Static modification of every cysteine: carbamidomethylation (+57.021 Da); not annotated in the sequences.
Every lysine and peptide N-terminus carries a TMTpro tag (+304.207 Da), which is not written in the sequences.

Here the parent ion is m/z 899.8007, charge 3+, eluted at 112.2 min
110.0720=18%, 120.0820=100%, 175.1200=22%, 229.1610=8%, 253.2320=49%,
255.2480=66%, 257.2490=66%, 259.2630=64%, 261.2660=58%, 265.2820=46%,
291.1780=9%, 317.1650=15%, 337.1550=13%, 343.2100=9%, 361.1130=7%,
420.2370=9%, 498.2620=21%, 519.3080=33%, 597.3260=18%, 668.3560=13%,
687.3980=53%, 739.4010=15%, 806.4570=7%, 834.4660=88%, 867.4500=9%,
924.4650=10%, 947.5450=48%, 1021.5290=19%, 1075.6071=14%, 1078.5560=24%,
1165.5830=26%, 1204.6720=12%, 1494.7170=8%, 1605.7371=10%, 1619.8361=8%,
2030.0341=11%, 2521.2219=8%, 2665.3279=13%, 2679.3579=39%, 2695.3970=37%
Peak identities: y1+ at 175.12; y3+ at 498.26; y4+ at 597.33; y5+ at 668.36; y6+ at 739.40; y7+ at 867.45; y8+ at 924.47; y9+ at 1021.53; y10+ at 1078.56; y11+ at 1165.58; y14+ at 1494.72; b1+ at 420.24; b2+ at 519.31; b4+ at 687.40; b5+ at 834.47; b6+ at 947.55; b7+ at 1075.61; b12+ at 1619.84; b17+ at 2030.03; y15-NH3+ at 1605.74; imm. H at 110.07; imm. F at 120.08
Likeliest peptide: DVPAFLQQSQNSGPGQAAVWHR - 0.99
Calculated monoisotopic mass: 2696.3744 Da
Precursor error: +2.2 ppm
Explained intensity: 52%
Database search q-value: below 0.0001
Precursor neutral mass: 2696.380 Da

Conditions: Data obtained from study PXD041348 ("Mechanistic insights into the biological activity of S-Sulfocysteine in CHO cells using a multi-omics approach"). Origin (species): Cricetulus griseus. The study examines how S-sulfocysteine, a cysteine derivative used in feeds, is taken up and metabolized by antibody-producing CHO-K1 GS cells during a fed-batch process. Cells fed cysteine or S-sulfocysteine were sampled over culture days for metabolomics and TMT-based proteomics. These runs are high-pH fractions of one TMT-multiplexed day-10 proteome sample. The sample: run type: fraction series; strain: CHO-K1 GS; material: cells; extract: tryptic peptides, high pH reversed-phase fraction; fraction: fraction 4. The proteins underwent trypsin digestion. Data acquired on timsTOF Pro.